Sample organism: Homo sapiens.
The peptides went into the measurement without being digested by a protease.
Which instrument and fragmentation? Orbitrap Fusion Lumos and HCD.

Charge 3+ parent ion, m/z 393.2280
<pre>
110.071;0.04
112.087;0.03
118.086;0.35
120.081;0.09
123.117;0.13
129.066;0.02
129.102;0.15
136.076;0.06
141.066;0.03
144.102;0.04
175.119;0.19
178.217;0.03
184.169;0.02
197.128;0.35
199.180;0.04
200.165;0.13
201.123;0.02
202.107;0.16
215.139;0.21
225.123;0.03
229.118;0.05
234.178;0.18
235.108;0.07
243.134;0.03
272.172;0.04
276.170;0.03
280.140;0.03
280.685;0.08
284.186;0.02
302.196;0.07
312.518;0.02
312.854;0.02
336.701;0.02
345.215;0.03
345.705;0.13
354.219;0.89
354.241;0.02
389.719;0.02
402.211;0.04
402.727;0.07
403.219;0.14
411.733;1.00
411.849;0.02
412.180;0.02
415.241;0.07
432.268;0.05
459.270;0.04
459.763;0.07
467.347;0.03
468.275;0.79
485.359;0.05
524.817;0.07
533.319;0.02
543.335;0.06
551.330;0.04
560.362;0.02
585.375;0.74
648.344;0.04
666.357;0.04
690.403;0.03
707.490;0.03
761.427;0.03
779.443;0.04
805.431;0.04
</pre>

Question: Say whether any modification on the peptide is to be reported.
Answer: No.

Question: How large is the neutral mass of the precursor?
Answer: The neutral mass is 1176.662 Da, from (m/z − 1.00728) × 3.

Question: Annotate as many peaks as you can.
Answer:
- 175.119: y1
- 432.268: y3
- 560.362: y4
- 280.685: y4(2+)
- 354.219: y5(2+)
- 411.733: y6(2+)
- 468.275: y7(2+)
- 312.518: y7(3+)
- 524.817: y8(2+)
- 243.134: b2
- 415.241: y3-17
- 543.335: y4-17
- 272.172: y4-17(2+)
- 690.403: y5-17
- 345.215: y5-18(2+)
- 345.705: y5-17(2+)
- 805.431: y6-17
- 402.727: y6-18(2+)
- 403.219: y6-17(2+)
- 459.270: y7-18(2+)
- 459.763: y7-17(2+)
- 225.123: b2-18
- 215.139: a2
- 201.123: int ID-28
- 229.118: int ID
- 276.170: int FK
- 533.319: int FKTR
- 112.087: imm(R-17)
- 120.081: imm(F)
- 312.854: y7(3+)+i

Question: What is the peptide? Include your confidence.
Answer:
1. ELIDFKTRR (99%)